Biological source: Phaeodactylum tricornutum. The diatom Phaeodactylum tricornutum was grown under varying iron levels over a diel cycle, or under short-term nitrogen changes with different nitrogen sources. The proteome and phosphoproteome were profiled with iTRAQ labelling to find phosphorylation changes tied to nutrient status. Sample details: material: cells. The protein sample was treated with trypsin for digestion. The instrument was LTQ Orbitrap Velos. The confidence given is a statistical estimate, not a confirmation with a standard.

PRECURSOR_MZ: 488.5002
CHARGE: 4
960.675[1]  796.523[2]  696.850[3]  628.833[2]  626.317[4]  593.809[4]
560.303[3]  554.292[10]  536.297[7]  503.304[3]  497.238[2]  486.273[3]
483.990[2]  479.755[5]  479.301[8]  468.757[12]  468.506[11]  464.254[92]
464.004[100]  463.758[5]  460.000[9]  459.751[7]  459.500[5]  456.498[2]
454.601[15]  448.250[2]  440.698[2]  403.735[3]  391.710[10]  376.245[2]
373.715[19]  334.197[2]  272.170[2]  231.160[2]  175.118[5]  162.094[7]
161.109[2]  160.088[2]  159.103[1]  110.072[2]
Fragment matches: 175.118 (y1+ +R), 503.304 (y4+ +ATR), 373.715 (y7++ +SGV), 479.755 (y9++ +PD), 536.297 (y10++ +L), 593.809 (y11++ +D), 231.160 (b1++ +(itraq8)-R), 440.698 (b4++ +HS(ph)D), 497.238 (b5++ +L), 486.273 (y4-NH3+), 696.850 (y13-H3PO4++), 334.197 (b3-H3PO4++), 391.710 (b4-H3PO4++), 448.250 (b5-H3PO4++), 554.292 (b7-H3PO4++), 626.317 (b9-H3PO4++), 464.004 (precursor-H3PO4++++), 483.990 (precursor-H2O++++), 110.072 (imm H), 464.254 (precursor-H3PO4++++ 13C)
Candidate sequences:
#1 (itraq8)-RHS(ph)DLPDSGVATRR, 99%
Mods: an iTRAQ 8-plex tag on the N-terminus and phosphorylation on S3
Share of listed intensity explained: 73%
Cleavages seen: 7 of 13
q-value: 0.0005
From protein: HSF-type DNA-binding domain-containing protein (PTTT1_LOCUS1966, A0A8J9WZE7)
Protein positions: 204-217
Species: Phaeodactylum tricornutum
Precursor neutral mass: 1949.972 Da